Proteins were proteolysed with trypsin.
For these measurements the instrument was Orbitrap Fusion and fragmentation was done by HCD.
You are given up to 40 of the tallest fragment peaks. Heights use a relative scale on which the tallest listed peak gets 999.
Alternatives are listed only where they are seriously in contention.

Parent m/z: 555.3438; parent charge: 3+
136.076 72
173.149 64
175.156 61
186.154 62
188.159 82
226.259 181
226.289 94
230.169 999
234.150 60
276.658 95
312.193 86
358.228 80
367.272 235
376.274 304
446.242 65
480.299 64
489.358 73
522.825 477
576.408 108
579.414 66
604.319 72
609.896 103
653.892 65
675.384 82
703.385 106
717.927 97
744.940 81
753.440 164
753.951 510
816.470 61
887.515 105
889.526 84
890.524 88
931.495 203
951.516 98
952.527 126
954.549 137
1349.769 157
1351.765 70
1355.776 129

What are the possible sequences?
(tmt)-SETGVLDK(tmt)K(tmt), probability 99%

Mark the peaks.
whole tag at 230.169, y1 at 376.274, y2²⁺ at 367.272, b7 at 931.495, b5 at 703.385, y7²⁺ at 609.896, a5 at 675.384, b4 at 604.319, b2 at 446.242, b6 at 816.470

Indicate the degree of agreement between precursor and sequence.
The error is -1.7 ppm, given a calculated m/z of 555.3448.

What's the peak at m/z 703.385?
m/z 703.385 is b5: the first 5 residues (SETGV), charge 1+.

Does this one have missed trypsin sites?
missed=1; after K8.